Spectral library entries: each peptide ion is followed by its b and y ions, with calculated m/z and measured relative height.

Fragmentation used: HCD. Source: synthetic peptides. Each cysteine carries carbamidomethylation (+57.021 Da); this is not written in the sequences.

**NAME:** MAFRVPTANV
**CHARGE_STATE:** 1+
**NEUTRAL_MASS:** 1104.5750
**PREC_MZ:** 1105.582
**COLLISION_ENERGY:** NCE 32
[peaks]
- 203.085 [120] = b2
- 303.166 [60] = y3
- 350.153 [90] = b3
- 501.267 [989] = y5
- 506.254 [999] = b4
- 600.335 [170] = y6
- 605.323 [450] = b5
- 756.436 [50] = y7
- 803.423 [70] = b7
- 874.460 [110] = b8
- 903.505 [60] = y8
- 988.503 [260] = b9

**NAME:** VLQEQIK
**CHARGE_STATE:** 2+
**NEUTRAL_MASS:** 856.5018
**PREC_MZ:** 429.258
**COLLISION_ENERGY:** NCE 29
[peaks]
- 147.113 [100] = y1
- 213.160 [240] = b2
- 260.197 [70] = y2
- 323.182 [30] = y5++
- 341.218 [20] = b3
- 379.724 [110] = y6++
- 388.255 [90] = y3
- 517.298 [260] = y4
- 645.357 [999] = y5
- 758.441 [569] = y6

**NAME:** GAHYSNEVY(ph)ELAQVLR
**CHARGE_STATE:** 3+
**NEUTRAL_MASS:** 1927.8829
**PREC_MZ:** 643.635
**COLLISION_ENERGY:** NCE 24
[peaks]
- 175.119 [210] = y1
- 288.203 [190] = y2
- 293.687 [90] = y5++
- 350.229 [40] = y6++
- 380.156 [130] = b7++
- 387.271 [220] = y3
- 429.691 [120] = b8++
- 515.330 [539] = y4
- 551.206 [360] = b9++
- 585.800 [140] = y9++
- 586.367 [999] = y5
- 615.727 [559] = b10++
- 672.269 [220] = b11++
- 699.451 [350] = y6
- 707.787 [170] = b12++
- 759.306 [549] = b7
- 771.817 [110] = b13++
- 821.351 [100] = b14++
- 828.494 [300] = y7
- 858.374 [380] = b8
- 1071.523 [619] = y8
- 1101.404 [70] = b9
- 1230.446 [440] = b10
- 1343.530 [40] = b11

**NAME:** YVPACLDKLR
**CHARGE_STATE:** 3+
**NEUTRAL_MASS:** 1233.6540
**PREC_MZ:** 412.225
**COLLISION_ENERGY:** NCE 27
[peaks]
- 175.119 [50] = y1
- 263.139 [80] = b2
- 288.203 [70] = y2
- 402.723 [110] = y6++
- 416.298 [70] = y3
- 438.242 [140] = y7++
- 486.768 [999] = y8++
- 531.325 [70] = y4
- 536.303 [20] = y9++
- 644.409 [90] = y5
- 804.440 [200] = y6
- 875.477 [130] = y7

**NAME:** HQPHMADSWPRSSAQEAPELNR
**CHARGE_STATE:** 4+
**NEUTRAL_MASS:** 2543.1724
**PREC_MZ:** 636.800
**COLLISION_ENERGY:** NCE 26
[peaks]
- 175.119 [20] = y1
- 250.622 [50] = b4++
- 266.125 [110] = b2
- 314.674 [480] = y5++
- 316.142 [90] = b5++
- 350.193 [70] = y6++
- 351.661 [70] = b6++
- 402.246 [40] = y3
- 409.174 [90] = b7++
- 452.690 [80] = b8++
- 500.236 [90] = b4
- 530.241 [20] = b14+++
- 531.289 [60] = y4
- 545.730 [50] = b9++
- 572.927 [260] = b15+++
- 615.941 [669] = b16+++
- 628.341 [999] = y5
- 631.277 [50] = b5
- 639.620 [190] = b17+++
- 699.378 [140] = y6
- 727.871 [210] = y13++
- 759.339 [50] = b13++
- 760.359 [60] = y20+++
- 794.857 [150] = b14++
- 817.341 [20] = b7
- 820.911 [30] = y14++
- 828.421 [80] = y7
- 858.887 [260] = b15++
- 864.427 [90] = y15++
- 921.940 [100] = y16++
- 923.408 [340] = b16++
- 957.459 [140] = y17++
- 958.926 [250] = b17++
- 1022.979 [40] = y18++

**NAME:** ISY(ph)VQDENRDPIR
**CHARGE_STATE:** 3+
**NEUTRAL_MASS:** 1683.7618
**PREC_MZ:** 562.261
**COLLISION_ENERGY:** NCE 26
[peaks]
- 175.119 [20] = y1
- 201.123 [70] = b2
- 385.256 [140] = y3
- 385.717 [20] = y6++
- 444.153 [20] = b3
- 450.238 [50] = y7++
- 507.752 [40] = y8++
- 543.221 [30] = b4
- 571.781 [70] = y9++
- 621.315 [100] = y10++
- 650.764 [50] = b10++
- 742.830 [380] = y11++
- 786.346 [999] = y12++

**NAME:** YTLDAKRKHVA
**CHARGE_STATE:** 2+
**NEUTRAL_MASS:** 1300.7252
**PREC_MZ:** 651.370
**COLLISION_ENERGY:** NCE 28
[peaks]
- 265.118 [130] = b2
- 326.182 [200] = y3
- 405.259 [60] = y7++
- 493.229 [70] = b4
- 519.314 [400] = y9++
- 557.312 [270] = b9++
- 569.838 [110] = y10++
- 606.846 [999] = b10++
- 610.378 [90] = y5
- 738.473 [100] = y6
- 809.510 [120] = y7
- 924.537 [80] = y8
- 976.557 [180] = b8
- 1037.621 [160] = y9

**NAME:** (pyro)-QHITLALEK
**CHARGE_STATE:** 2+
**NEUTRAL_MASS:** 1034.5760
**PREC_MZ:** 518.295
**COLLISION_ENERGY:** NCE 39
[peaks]
- 147.113 [210] = y1
- 249.098 [999] = b2
- 276.155 [130] = y2
- 287.184 [20] = y5++
- 362.182 [180] = b3
- 389.239 [100] = y3
- 460.277 [120] = y4
- 463.230 [210] = b4
- 573.361 [70] = y5
- 576.314 [100] = b5
- 647.351 [140] = b6
- 674.408 [180] = y6
- 787.492 [70] = y7

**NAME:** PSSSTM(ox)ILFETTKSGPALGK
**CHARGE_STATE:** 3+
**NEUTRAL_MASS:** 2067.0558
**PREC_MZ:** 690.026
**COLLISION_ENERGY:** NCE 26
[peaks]
- 185.092 [444] = b2
- 204.134 [333] = y2
- 480.280 [222] = y10++
- 542.330 [111] = y6
- 618.335 [111] = y12++
- 629.362 [333] = y7
- 674.877 [111] = y13++
- 720.323 [222] = b7
- 731.419 [111] = y14++
- 757.457 [111] = y8
- 804.937 [111] = y15++
- 833.407 [222] = b8
- 855.461 [222] = y16++
- 858.504 [111] = y9
- 898.977 [333] = y17++
- 942.493 [888] = y18++
- 959.552 [222] = y10
- 986.009 [999] = y19++
- 1088.595 [222] = y11
- 1235.663 [222] = y12

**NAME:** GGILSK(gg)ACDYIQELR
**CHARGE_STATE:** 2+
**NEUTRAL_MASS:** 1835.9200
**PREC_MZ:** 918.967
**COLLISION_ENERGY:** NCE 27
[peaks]
- 175.119 [190] = y1
- 228.134 [500] = b3
- 288.203 [210] = y2
- 341.218 [170] = b4
- 417.246 [230] = y3
- 428.250 [140] = b5
- 545.304 [430] = y4
- 658.388 [200] = y5
- 670.388 [290] = b6
- 705.346 [220] = y10++
- 741.425 [250] = b7
- 748.862 [519] = y11++
- 805.404 [420] = y12++
- 821.452 [260] = y6
- 861.946 [370] = y13++
- 890.457 [90] = y14++
- 901.456 [110] = b8
- 936.479 [250] = y7
- 1016.483 [80] = b9
- 1096.509 [669] = y8
- 1167.546 [999] = y9
- 1179.546 [60] = b10
- 1292.630 [100] = b11
- 1409.684 [240] = y10
- 1420.689 [50] = b12
- 1496.716 [390] = y11
- 1549.732 [30] = b13
- 1609.800 [40] = y12
- 1662.816 [30] = b14

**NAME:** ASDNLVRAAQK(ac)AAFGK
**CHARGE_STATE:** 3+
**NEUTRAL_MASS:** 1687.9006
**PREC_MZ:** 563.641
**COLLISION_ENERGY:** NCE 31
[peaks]
- 147.113 [70] = y1
- 159.076 [160] = b2
- 204.134 [230] = y2
- 274.103 [30] = b3
- 332.195 [30] = y6++
- 351.203 [210] = y3
- 378.704 [40] = b7++
- 388.146 [50] = b4
- 396.224 [10] = y7++
- 422.240 [140] = y4
- 493.277 [190] = y5
- 501.230 [50] = b5
- 545.312 [240] = y10++
- 594.846 [809] = y11++
- 598.823 [50] = b11++
- 651.388 [310] = y12++
- 663.382 [130] = y6
- 708.410 [529] = y13++
- 756.400 [10] = b7
- 765.923 [999] = y14++
- 791.441 [80] = y7
- 809.439 [519] = y15++
- 827.437 [40] = b8
- 862.478 [30] = y8
- 898.474 [30] = b9
- 933.515 [50] = y9
- 1026.533 [50] = b10
- 1196.638 [10] = b11
- 1267.675 [10] = b12